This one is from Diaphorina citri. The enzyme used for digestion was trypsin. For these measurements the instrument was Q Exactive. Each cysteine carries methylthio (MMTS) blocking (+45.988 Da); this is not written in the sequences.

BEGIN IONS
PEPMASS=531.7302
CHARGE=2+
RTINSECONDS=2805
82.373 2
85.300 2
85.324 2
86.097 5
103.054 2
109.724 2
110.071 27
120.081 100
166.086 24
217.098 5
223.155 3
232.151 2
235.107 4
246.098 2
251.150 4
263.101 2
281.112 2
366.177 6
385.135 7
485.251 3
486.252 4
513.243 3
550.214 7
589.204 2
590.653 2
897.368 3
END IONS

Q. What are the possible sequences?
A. FDLHPDGDF
Match probability: 99%

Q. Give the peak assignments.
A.
ion	m/z
y1	166.086
y2	281.112
y5	550.214
b2	263.101
b4	513.243
b8	897.368
a2	235.107
a4	485.251
int LH-28	223.155
int LH	251.150
int DLH	366.177
int PDGD	385.135
imm L/I	86.097
imm H	110.071
imm F	120.081

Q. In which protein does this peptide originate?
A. Myosin heavy chain, muscle-like (LOC103512418, A0A3Q0IZQ4), residues 1220 to 1228.

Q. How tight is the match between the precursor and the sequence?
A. Calculated m/z 531.7300 implies an error of +0.4 ppm.

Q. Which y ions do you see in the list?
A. y1, y2 and y5.

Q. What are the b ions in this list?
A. b2, b4 and b8.